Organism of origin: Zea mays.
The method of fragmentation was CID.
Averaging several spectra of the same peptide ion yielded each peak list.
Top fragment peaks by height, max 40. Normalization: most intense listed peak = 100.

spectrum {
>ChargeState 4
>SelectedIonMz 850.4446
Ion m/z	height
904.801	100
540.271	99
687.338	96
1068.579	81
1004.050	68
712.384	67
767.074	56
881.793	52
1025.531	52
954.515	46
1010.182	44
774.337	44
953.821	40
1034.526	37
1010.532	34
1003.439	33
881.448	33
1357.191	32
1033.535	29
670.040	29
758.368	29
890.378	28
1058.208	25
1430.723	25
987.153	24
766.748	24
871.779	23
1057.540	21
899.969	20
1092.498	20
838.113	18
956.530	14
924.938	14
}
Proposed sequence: VPVLIHHGKPVC[+57.0215]ESQIIVQYVDEAFPAAAPN
Confidence: 0.90
Mods: carbamidomethylation on C12
Molecular formula: C155H240N40O44S
Calculated mass: 3397.7493 Da
Explained intensity: 49%
Stretches of unproven order: V1-I17, V21-D22, P26-A28, A29-N31
Fragment annotation:
540.271  y6
687.338  y7
712.384  b19+++
758.368  y8
766.748  b20+++
767.074  b20+++ M+1
838.113  b22+++
904.801  b24+++
953.821  b25+++
954.515  b17++
1004.050  b18++
1033.535  b28+++